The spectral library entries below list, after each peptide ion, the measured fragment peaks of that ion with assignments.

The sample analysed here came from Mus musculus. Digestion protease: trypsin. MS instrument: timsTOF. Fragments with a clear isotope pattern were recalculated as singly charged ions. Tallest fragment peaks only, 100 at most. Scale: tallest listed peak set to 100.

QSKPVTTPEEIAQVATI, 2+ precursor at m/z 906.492
129.102 52
130.086 6
132.102 8 y1
136.061 7
136.076 51
138.054 7
141.102 8
143.118 15
145.097 8
147.113 11
152.057 18
155.081 7
159.091 8
169.133 13
171.113 11
173.092 23
173.128 6
175.119 12
183.113 11
185.092 12
185.128 8
187.107 8
187.144 16
193.097 6
197.128 13
198.087 9 b2-H2O
199.071 6 b2-NH3
199.107 9
200.103 33
200.139 16
201.123 12
204.087 7
212.103 6
213.087 7
215.139 25 y2-H2O
216.098 12 b2
216.134 14
226.119 6
227.102 23
228.134 23
229.118 7
233.149 35 y2
242.150 8
242.186 7
243.134 13
254.150 9 internal VAT-H2O
272.158 10 internal VAT
280.163 10
286.176 15 y3-H2O
298.176 7 internal PVT
299.171 21 internal AQV
313.187 12 internal SKP
326.181 14 b3-H2O
327.168 9 b3-NH3
344.192 7 b3
356.145 34 internal PEE
382.211 6
385.245 10 y4-H2O
399.219 16
469.229 16 internal PEEI
513.297 6 y5-H2O
523.290 9 b5-NH3
597.309 14 b11-NH3++
623.334 17
638.289 14
668.323 26 internal PEEIAQ
707.378 7
724.399 16 b7-H2O
725.388 17 b7-NH3
742.410 27 b7
745.898 7 b14-H2O++
746.392 11 b14-NH3++
767.393 15
769.378 6
778.374 6
838.435 6
858.383 10
868.441 7
969.481 6
1024.490 8
1066.551 6
1079.522 39
1079.536 7 b10-H2O
1097.547 100 b10
1165.613 11
1174.558 10
1182.635 7 a11
1191.623 11
1192.610 23 b11-H2O
1210.632 49 b11
1263.645 16
1263.659 19 b12-H2O
1281.669 60 b12
1373.702 8
1391.711 28 b13-H2O
1409.724 40 b13
1508.791 18 b14
1572.875 7
1810.893 56
1812.833 9
Match probability: 0.99

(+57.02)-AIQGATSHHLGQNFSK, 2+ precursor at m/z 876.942
126.055 1
129.102 12 y1-H2O
130.086 3 y1-NH3
138.055 4
143.117 1
147.112 5 y1
152.057 3
168.065 2
169.134 5
175.119 6
178.053 3
197.129 1
204.087 5
214.155 59 a2
215.139 1
226.119 3
231.124 1
234.145 5 y2
242.150 19 b2
244.165 1
257.124 2 internal QGA
270.180 6
327.166 3
341.181 2
358.208 1
369.193 1
370.209 5 b3
381.214 4 y3
398.206 1
427.232 4 b4
478.225 1 y4-NH3
495.258 2 y4
498.269 1 b5
552.311 3
563.787 2
617.283 1
680.335 7 y6
681.425 6
690.846 1
692.345 2 y13++
699.419 1
730.338 2
739.342 1
742.343 3
742.836 6
747.384 5
756.379 1 y14++
762.356 1
772.368 20
779.391 12
793.421 6 y7
805.393 1 b8-H2O
813.875 1
816.411 1
823.421 2
825.438 14
859.449 2
868.425 1 precursor-NH3++
868.914 3
923.476 2
930.478 12 y8
960.468 4 b9
1038.495 3
1046.557 5
1067.550 1 y9
1073.550 2 b10
1074.571 1
1154.583 3 y10
1155.600 1
1166.596 1
1232.582 1
1255.623 6 y11
1281.634 6
1326.688 1
1366.669 1 y13-NH3
1372.679 5 b13
1383.681 15 y13
1489.679 1
1493.737 2 y14-H2O
1494.714 24 y14-NH3
1511.739 4 y14
1519.743 2 b14
1624.823 3 y15
1647.837 3
1752.885 100 precursor
Match probability: 0.85